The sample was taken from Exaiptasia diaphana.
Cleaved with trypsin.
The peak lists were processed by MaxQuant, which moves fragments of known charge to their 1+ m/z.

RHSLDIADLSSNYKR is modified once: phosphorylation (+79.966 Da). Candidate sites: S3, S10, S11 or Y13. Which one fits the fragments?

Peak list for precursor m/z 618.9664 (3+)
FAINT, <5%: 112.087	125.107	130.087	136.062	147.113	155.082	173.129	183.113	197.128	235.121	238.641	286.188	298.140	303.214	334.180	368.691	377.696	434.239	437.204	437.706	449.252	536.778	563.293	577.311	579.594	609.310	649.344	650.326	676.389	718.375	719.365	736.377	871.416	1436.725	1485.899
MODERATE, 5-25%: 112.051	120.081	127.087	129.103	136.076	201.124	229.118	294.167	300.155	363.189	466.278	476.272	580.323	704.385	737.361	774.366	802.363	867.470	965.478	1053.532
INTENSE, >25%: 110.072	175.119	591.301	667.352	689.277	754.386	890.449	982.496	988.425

The modification is located at S3, i.e. RHS(ph)LDIADLSSNYKR. A modification at S3 accounts for b5 at 689.277, y6 at 754.386 and y8 at 982.496, whereas one at S10 does not. Evidence: y5 at 667.352, b5 at 689.277 and y6 at 754.386. Fits S3. Does not fit S11. Placement on S3 fits y5 at 667.352, b5 at 689.277 and y6 at 754.386; placement on Y13 does not.

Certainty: near certain
Ions assigned: 110.072 [imm H]; 112.087 [imm R-NH3]; 136.076 [imm Y]; 173.129 [internal-LS-CO]; 175.119 [y1]; 183.113 [internal-LS-H2O]; 201.124 [internal-LS]; 229.118 [internal-LD]; 238.641 [b4-H3PO4²⁺]; 286.188 [y2-NH3]; 294.167 [b2]; 300.155 [internal-DIA]; 303.214 [y2]; 334.180 [y5²⁺]; 363.189 [b3-H3PO4]; 368.691 [y6-H2O²⁺]; 377.696 [y6²⁺]; 434.239 [y7²⁺]; 437.204 [b7²⁺]; 449.252 [y3-NH3]; 466.278 [y3]; 476.272 [b4-H3PO4]; 563.293 [y4-NH3]; 580.323 [y4]; 591.301 [b5-H3PO4]; 649.344 [y5-H2O]; 650.326 [y5-NH3]; 667.352 [y5]; 689.277 [b5]; 704.385 [b6-H3PO4]; 736.377 [y6-H2O]; 737.361 [y6-NH3]; 754.386 [y6]; 774.366 [a6]; 802.363 [b6]; 867.470 [y7]; 890.449 [b8-H3PO4]; 965.478 [y8-NH3]; 982.496 [y8]; 988.425 [b8]; 1053.532 [y9]